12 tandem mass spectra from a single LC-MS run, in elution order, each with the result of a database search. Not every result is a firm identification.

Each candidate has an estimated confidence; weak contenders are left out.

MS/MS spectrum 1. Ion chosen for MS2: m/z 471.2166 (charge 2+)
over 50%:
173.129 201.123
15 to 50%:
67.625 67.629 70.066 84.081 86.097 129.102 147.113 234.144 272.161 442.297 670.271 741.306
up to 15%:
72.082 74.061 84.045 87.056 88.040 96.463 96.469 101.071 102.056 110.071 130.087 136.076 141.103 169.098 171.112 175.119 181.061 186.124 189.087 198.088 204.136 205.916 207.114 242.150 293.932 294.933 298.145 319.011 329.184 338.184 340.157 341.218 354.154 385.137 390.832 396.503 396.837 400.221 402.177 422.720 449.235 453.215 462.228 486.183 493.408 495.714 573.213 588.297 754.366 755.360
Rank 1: unassigned

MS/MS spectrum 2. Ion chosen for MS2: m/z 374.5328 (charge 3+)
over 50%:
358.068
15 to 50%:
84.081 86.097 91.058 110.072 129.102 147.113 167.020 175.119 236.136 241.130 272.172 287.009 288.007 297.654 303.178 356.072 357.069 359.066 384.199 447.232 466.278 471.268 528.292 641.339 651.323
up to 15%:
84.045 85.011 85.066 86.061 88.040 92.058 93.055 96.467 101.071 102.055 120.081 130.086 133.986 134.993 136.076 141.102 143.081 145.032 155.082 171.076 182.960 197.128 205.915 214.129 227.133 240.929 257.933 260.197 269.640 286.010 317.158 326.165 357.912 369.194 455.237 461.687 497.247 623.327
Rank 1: no reliable match

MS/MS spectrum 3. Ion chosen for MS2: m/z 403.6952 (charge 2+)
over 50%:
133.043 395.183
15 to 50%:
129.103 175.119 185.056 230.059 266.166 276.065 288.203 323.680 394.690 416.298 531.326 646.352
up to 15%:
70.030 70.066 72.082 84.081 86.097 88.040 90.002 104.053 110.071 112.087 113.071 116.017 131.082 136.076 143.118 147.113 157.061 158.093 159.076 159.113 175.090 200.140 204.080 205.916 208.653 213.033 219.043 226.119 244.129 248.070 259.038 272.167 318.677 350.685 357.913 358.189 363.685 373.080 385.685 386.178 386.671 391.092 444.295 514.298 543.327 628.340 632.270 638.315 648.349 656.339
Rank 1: not identified

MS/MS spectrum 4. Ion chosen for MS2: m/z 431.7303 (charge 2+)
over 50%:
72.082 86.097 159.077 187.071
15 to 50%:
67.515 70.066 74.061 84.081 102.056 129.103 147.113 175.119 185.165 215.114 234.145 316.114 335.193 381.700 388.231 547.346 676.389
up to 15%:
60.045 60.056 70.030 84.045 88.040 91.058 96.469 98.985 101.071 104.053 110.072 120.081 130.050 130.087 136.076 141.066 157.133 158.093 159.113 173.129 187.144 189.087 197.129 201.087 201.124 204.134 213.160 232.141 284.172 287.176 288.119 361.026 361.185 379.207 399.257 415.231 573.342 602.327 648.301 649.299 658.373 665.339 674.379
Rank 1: DAEIVTSK
Probability correct: 0.65
Peaks accounted for:
- 60.045: immonium S
- 72.082: immonium V
- 74.061: immonium T
- 84.045: immonium E-H2O
- 84.081: immonium K-NH3
- 86.097: immonium L/I
- 88.040: a1+
- 102.056: immonium E
- 129.103: y1-H2O+
- 130.087: y1-NH3+
- 147.113: y1+
- 159.077: a2+
- 173.129: int VT-CO
- 185.165: int IV-CO
- 187.071: b2+
- 189.087: int TS
- 201.087: int AE
- 201.124: int VT
- 213.160: int IV
- 234.145: y2+
- 288.119: a3+
- 316.114: b3+
- 335.193: y3+
- 547.346: y5+
- 658.373: y6-H2O+
- 676.389: y6+

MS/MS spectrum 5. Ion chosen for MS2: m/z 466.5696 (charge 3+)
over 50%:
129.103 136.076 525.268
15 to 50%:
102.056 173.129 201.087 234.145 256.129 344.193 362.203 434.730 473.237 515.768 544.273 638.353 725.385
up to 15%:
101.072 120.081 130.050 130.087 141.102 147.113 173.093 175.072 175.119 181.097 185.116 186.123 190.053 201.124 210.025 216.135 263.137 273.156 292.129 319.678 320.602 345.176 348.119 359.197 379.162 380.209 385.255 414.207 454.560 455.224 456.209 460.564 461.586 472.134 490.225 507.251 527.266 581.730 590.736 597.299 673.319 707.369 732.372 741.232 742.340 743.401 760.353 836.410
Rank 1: none found

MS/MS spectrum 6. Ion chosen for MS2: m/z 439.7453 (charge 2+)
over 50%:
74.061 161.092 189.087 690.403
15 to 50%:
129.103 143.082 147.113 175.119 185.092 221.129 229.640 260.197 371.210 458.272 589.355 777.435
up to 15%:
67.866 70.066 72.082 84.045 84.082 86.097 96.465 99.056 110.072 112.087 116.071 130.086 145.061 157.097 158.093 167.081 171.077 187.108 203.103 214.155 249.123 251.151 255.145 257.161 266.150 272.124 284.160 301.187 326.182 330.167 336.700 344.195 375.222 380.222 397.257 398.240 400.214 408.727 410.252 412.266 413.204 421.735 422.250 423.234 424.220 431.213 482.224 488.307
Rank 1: TSIETSLK
Probability correct: 0.75
Peaks accounted for:
- 74.061: a1+
- 84.045: immonium E-H2O
- 84.082: immonium K-NH3
- 86.097: immonium L/I
- 129.103: y1-H2O+
- 130.086: y1-NH3+
- 147.113: y1+
- 161.092: a2+
- 171.077: b2-H2O+
- 189.087: b2+
- 260.197: y2+
- 284.160: b3-H2O+
- 330.167: int SIE
- 336.700: y6-H2O++
- 413.204: b4-H2O+
- 431.213: b4+
- 690.403: y6+
- 777.435: y7+

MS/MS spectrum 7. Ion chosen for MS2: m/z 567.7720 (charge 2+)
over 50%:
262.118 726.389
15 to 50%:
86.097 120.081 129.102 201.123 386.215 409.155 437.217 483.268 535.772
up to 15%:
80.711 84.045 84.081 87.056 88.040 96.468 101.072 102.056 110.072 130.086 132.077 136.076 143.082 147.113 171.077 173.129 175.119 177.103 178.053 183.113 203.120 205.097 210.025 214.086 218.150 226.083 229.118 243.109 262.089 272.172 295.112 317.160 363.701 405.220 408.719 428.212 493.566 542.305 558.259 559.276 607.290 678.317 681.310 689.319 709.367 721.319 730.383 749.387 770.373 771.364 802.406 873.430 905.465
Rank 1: GGFM(ox)PSGVPNR
Probability correct: 0.65
Peaks accounted for:
- 87.056: a2+
- 120.081: immonium F
- 175.119: y1+
- 177.103: int GF-CO
- 205.097: int GF
- 262.118: b3+
- 295.112: int FM(ox)
- 363.701: y7++
- 386.215: y3+
- 405.220: y8-CH4SO++
- 409.155: b4+
- 428.212: y8-H2O++
- 437.217: y8++
- 535.772: parent-CH4SO++
- 542.305: y5+
- 709.367: y7-NH3+
- 726.389: y7+
- 873.430: y8+

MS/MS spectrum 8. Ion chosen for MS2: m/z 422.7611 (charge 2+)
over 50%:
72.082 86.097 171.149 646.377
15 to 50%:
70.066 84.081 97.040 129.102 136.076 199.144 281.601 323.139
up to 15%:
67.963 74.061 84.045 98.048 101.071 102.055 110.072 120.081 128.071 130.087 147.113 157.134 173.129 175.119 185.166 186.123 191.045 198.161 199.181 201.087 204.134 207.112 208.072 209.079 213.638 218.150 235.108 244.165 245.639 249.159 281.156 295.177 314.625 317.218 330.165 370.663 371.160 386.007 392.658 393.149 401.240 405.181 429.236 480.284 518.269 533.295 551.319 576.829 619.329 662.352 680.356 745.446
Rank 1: VVLTDVAK
Probability correct: 0.90
Monoisotopic mass: 843.5066 Da
Error: +1.3 ppm
Share of listed intensity explained: 59%
Source protein: Cytoplasmic aconitate hydratase (WBGene00108253, A0A2A6D1A6)
Taxon: Pristionchus pacificus
Peaks accounted for:
- 72.082: immonium V
- 74.061: immonium T
- 84.081: immonium K-NH3
- 86.097: immonium L/I
- 129.102: y1-H2O+
- 130.087: y1-NH3+
- 147.113: y1+
- 171.149: a2+
- 199.144: b2+
- 218.150: y2+
- 317.218: y3+
- 330.165: int LTD
- 429.236: int VLTD
- 533.295: y5+
- 646.377: y6+
- 745.446: y7+

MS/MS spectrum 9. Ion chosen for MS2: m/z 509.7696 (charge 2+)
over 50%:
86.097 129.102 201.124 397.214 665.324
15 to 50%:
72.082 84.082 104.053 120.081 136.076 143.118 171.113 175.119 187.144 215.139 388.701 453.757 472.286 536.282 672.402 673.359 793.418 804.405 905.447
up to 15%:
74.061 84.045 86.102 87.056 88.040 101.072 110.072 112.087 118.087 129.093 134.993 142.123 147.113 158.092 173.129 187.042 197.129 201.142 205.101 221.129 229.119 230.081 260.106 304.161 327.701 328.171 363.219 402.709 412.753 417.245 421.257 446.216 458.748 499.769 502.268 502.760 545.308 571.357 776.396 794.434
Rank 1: LTMQQIER
Probability correct: 0.98
Monoisotopic mass: 1017.5277 Da
Error: -3.0 ppm
Share of listed intensity explained: 32%
Source protein: 3-hydroxyisobutyryl-CoA hydrolase, mitochondrial (WBGene00276018, A0A2A6BBS4)
Taxon: Pristionchus pacificus
Peaks accounted for:
- 74.061: immonium T
- 84.045: immonium E-H2O
- 86.097: immonium L/I
- 101.072: immonium Q
- 104.053: immonium M
- 112.087: immonium R-NH3
- 158.092: y1-NH3+
- 175.119: y1+
- 187.144: a2+
- 197.129: b2-H2O+
- 215.139: b2+
- 304.161: y2+
- 328.171: b3-H2O+
- 402.709: y6++
- 417.245: y3+
- 545.308: y4+
- 673.359: y5+
- 804.405: y6+
- 905.447: y7+

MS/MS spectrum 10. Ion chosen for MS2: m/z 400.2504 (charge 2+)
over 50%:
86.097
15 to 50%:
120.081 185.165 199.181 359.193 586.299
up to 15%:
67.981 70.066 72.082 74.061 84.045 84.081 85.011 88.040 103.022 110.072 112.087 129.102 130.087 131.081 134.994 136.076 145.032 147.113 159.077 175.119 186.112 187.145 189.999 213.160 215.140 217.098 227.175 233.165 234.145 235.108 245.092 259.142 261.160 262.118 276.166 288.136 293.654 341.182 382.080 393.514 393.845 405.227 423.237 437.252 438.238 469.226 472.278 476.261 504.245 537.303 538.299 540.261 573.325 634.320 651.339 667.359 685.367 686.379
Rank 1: LITLPDK
Probability correct: 0.35
Peaks accounted for:
- 70.066: immonium P
- 74.061: immonium T
- 84.081: immonium K-NH3
- 86.097: immonium L/I
- 88.040: immonium D
- 129.102: y1-H2O+
- 130.087: y1-NH3+
- 147.113: y1+
- 187.145: int IT-CO
- 199.181: a2+
- 215.140: int IT
- 227.175: b2+
- 341.182: y3-H2O+
- 359.193: y3+
- 472.278: y4+
- 573.325: y5+

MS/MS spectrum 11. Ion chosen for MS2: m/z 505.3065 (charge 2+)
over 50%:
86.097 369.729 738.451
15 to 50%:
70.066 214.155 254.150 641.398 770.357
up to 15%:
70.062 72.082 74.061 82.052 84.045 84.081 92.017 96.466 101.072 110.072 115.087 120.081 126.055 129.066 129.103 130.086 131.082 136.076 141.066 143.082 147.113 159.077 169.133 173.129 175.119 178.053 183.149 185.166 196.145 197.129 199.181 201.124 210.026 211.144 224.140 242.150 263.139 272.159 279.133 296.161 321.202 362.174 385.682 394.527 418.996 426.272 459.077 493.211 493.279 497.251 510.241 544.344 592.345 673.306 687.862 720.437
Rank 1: ASLPPGLQVK
Probability correct: 0.85
Monoisotopic mass: 1008.5968 Da
Error: +1.6 ppm
Share of listed intensity explained: 73%
Source protein: Large ribosomal subunit protein eL38 (rpl-38, A6YN06)
Taxon: Pristionchus pacificus
Peaks accounted for:
- 70.066: immonium P
- 72.082: immonium V
- 84.045: immonium Q-NH3
- 84.081: immonium K-NH3
- 86.097: immonium L/I
- 101.072: immonium Q
- 129.103: y1-H2O+
- 130.086: y1-NH3+
- 131.082: a2+
- 141.066: b2-H2O+
- 147.113: y1+
- 159.077: b2+
- 173.129: int SL-CO
- 183.149: int LP-CO
- 201.124: int SL
- 211.144: int LP
- 214.155: int LQ-CO
- 242.150: int LQ
- 254.150: b3-H2O+
- 272.159: b3+
- 321.202: y6++
- 369.729: y7++
- 426.272: y8++
- 493.279: int PPGLQ
- 544.344: y5+
- 592.345: int PPGLQV
- 641.398: y6+
- 738.451: y7+

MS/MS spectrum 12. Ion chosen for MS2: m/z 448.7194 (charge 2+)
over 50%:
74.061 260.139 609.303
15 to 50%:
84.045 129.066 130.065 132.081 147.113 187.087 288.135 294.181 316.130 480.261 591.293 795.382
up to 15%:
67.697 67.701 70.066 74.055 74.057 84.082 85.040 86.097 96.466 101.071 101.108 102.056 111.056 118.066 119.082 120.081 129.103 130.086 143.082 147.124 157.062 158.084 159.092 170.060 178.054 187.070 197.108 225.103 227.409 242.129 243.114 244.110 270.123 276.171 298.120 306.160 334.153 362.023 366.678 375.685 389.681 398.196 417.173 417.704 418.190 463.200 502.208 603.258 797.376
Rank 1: unknown

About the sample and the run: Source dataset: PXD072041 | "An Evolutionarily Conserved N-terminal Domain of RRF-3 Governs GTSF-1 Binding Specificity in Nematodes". The study's record names Caenorhabditis briggsae and Pristionchus pacificus. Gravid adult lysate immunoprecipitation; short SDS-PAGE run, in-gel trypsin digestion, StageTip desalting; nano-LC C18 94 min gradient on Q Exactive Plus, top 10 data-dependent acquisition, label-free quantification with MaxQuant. The sample: material: whole animals (gravid adults); genotype: wild type; treatment: IgG control (rabbit IgG); time: adult; extract: immunoprecipitation. For digestion, trypsin was used. The measurements used Q Exactive Plus as the mass spectrometer and HCD for fragmentation.